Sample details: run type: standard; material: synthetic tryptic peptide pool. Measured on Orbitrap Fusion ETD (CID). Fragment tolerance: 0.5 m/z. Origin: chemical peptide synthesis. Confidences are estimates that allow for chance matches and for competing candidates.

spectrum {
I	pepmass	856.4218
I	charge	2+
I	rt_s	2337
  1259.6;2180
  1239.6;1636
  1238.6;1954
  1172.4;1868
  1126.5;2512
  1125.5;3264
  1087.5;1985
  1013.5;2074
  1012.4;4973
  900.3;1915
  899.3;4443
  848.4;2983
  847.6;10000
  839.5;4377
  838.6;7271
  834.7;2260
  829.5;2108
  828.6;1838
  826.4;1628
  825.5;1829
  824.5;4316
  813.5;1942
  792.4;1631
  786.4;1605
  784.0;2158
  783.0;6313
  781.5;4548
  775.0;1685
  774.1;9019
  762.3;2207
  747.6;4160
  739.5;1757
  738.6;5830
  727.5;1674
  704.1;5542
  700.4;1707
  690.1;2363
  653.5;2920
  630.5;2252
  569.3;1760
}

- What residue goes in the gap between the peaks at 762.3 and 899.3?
  Measured gap 137.0 versus residue mass 137.1: a match to histidine (H).

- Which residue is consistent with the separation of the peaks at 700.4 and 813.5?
  Subtraction gives 113.1, which matches the residue mass of leucine or isoleucine (L/I) (113.1).

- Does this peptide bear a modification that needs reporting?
  Nope.

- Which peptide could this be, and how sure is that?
  SGDTLLLLHHGDFSAE
Match probability: 99%
Not ruled out: -

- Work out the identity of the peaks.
  p-H2O++ = 847.6, b15++ = 783.0, b13++ = 704.1, y9 = 1012.4, y8 = 899.3, b14++ = 747.6, y10 = 1125.5, y10 M+1 = 1126.5, b12++ = 630.5, y7 = 762.3, b12 = 1259.6, y9 M+1 = 1013.5, b10 = 1087.5, y11 = 1238.6, b8 = 813.5, y8 M+1 = 900.3, b6-H2O = 569.3, b7 = 700.4, y11 M+1 = 1239.6